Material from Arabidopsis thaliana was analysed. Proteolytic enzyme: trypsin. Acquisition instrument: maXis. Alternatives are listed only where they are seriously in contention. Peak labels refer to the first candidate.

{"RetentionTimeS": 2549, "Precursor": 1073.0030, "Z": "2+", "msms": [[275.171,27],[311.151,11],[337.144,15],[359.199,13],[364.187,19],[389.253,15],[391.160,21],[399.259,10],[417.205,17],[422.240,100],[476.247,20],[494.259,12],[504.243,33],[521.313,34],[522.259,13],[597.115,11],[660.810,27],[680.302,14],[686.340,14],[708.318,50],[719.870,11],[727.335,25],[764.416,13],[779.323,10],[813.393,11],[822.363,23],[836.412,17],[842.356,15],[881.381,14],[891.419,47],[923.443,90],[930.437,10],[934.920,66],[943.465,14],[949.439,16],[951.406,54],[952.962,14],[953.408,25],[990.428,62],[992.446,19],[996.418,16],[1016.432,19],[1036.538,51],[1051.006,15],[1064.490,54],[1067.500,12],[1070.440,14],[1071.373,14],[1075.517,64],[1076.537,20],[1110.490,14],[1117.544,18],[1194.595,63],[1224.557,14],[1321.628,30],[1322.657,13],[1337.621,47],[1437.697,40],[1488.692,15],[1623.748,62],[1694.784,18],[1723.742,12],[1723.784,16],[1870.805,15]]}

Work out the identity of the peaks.
275.171 y2, 364.187 b3, 422.240 y3, 494.259 a5, 504.243 b5-18, 521.313 y4, 522.259 b5, 708.318 b7, 822.363 b8, 836.412 y7, 891.419 y17^2+, 923.443 y8, 934.920 y18^2+, 951.406 b9, 990.428 b10-18, 1036.538 y9, 1064.490 p-17^2+, 1194.595 y11, 1437.697 y13, 1623.748 y15, 1694.784 y16, 1723.784 b17, 1870.805 b18

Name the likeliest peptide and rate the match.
{"YISSAGENEGTLSDEAVFQK": 0.99}